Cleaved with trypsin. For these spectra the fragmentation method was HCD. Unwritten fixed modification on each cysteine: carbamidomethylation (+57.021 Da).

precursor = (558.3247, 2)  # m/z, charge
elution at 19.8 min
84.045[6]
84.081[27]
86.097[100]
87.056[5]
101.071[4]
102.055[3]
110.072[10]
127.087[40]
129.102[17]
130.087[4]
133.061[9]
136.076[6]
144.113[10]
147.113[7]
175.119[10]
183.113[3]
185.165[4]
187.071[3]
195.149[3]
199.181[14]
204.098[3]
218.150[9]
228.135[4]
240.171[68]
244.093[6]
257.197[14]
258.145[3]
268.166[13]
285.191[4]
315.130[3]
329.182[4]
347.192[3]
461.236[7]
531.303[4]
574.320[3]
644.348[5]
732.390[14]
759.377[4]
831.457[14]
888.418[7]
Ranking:
* K[Carbamyl]IVGTLNEAK [0.85]
* none of these [0.15]
Modified residues: carbamylation on K1
Calculated mass: 1114.6346 Da
Mass error: +0.2 ppm
Explained intensity: 59%
Observed mass: 1114.635 Da
Fragment ions: 84.045 (Imm-E-H2O), 84.081 (Imm-K-NH3), 86.097 (Imm-L/I), 87.056 (Imm-N), 102.055 (Imm-E), 129.102 (y1-H2O+), 130.087 (y1-NH3+), 144.113 (a1+), 147.113 (y1+), 218.150 (y2+), 228.135 (internal LN), 244.093 (internal NE), 257.197 (a2+), 258.145 (internal VGT), 268.166 (b2-NH3+), 285.191 (b2+), 315.130 (internal NEA), 329.182 (y3-H2O+), 347.192 (y3+), 461.236 (y4+), 574.320 (y5+), 732.390 (y7+), 831.457 (y8+)